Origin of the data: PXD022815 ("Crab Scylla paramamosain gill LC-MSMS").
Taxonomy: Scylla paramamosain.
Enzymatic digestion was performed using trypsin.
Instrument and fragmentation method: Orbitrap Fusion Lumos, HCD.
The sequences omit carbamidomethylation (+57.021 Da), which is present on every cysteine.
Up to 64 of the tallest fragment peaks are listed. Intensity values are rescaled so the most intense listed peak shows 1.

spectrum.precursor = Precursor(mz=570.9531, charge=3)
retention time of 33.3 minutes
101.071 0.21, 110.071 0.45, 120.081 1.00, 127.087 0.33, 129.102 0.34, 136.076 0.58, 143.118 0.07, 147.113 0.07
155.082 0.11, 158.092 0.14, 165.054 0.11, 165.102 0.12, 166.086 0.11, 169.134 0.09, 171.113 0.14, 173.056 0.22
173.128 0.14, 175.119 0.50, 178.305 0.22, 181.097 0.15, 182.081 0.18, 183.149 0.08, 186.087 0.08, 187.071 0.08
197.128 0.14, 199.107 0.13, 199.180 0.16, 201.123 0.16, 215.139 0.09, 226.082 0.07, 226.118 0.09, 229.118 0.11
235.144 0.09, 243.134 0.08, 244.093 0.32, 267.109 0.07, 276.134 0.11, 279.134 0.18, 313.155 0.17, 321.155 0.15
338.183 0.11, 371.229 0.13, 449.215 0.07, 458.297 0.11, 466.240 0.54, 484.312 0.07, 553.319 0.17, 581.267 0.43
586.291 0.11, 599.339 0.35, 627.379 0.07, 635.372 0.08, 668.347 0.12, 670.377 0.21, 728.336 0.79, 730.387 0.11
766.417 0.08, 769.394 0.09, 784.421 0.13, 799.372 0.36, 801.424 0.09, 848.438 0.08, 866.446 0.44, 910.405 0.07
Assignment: KLELDANQAFDQYR, probability 99%
Calculated monoisotopic mass: 1709.8373 Da | Precursor mass error: +0.1 ppm | Explained intensity: 54% | Backbone bonds with an ion: 11 of 13 | Source protein: F-actin-capping protein subunit beta (O3P69_018090, A0AAW0THQ6) | Position in protein: 95-108 | Taxon: Scylla paramamosain
Interpreted peaks: 101.071 [imm(Q)], 120.081 [imm(F)], 136.076 [imm(Y)], 158.092 [y1-NH3], 175.119 [y1], 186.087 [AN internal], 187.071 [DA internal], 201.123 [LD-CO internal], 215.139 [LE-CO internal], 229.118 [LD internal], 243.134 [LE internal], 244.093 [DQ internal], 321.155 [y2-NH3], 338.183 [y2], 371.229 [b3], 449.215 [y3-NH3], 466.240 [y3], 484.312 [b4], 581.267 [y4], 599.339 [b5], 670.377 [b6], 728.336 [y5], 784.421 [b7], 799.372 [y6], 910.405 [y7-NH3]
Probable second peptide in the scan: M(+15.99)PILDIM(+15.99)PTDIHQR, 3+, precursor 571.29. Ions: 553.319 [y4], 586.291 [b5], 668.347 [y5], 769.394 [y6], 866.446 [y7]